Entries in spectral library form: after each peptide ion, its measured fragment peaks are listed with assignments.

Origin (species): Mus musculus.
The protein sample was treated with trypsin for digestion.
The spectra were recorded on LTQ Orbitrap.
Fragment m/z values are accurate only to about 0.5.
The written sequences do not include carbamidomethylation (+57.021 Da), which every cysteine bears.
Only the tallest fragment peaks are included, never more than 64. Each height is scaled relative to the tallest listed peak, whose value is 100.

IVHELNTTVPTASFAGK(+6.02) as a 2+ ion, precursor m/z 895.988
332.2 4 b3-H2O
350.3 6 b3
428.2 3 y4
472.3 4
479.3 10 b4
481.2 3
515.3 11 y5
543.3 6 y11(2+)
592.5 18 b5
599.7 3
642.1 3
650.4 3
678.4 5 a6
696.4 3
706.4 11 b6
730.4 4
739.1 3
758.7 5
763.2 3
766.4 4 y8-H2O
771.7 4
780.9 7
781.5 10
782.7 4
783.6 19
784.5 100 y8
785.6 5 y8+i
789.8 54 y15(2+)
790.6 3
807.6 17 b7
822.0 3
851.8 3
852.6 13
853.6 11
872.5 6
877.7 24
878.5 23
879.5 9
881.1 3
882.2 11
883.4 21 y9
886.8 16 precursor-H2O(2+)
887.7 7
908.4 5 b8
963.5 4
971.3 4
972.3 4
983.5 4
984.5 16 y10
989.5 53 b9-H2O
990.6 13
1007.5 46 b9
1008.7 6 b9+i
1085.6 22 y11
1181.5 7 y12-H2O
1182.6 6
1198.6 3
1199.6 29 y12
1276.7 6 b12
1295.8 4 y13-NH3
1312.6 13 y13
1363.6 3 b13
1441.6 9 y14
1581.6 5
Reliability: 0.99

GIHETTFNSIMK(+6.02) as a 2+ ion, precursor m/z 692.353
249.2 2
267.0 4
284.2 3 y2
290.2 14 b3-H2O
308.2 9 b3
409.2 2
437.2 9 b4
484.4 4 y4
487.4 1
520.3 3 b5-H2O
538.3 8 b5
589.3 2
598.4 24 y5 or y10-H2O(2+)
607.3 100 y10(2+)
608.0 8
613.4 2
621.4 2 b6-H2O
639.4 7 b6
648.5 8
649.5 5
656.7 2
661.6 2
665.3 2
666.0 2
668.7 2
670.1 3
673.8 8
674.8 53
675.5 6
678.1 3
680.2 2
681.4 2
683.0 21
683.6 34 precursor-H2O(2+)
744.9 2
745.5 6 y6
751.3 2
768.4 2 b7-H2O
786.5 2 b7
846.3 19 y7
854.4 2
855.5 2
879.4 2
900.4 3 b8
926.0 2
929.4 2
930.6 2
946.7 5
947.5 35 y8
948.5 2 y8+i
987.4 2
1038.5 2
1039.6 3
1058.5 3 y9-H2O
1065.5 2
1074.5 2
1075.9 6
1076.6 30 y9
1077.6 3 y9+i
1082.5 5 b10-H2O
1100.5 7 b10
1152.6 2
1213.5 3
1231.5 7 b11
Reliability: 0.99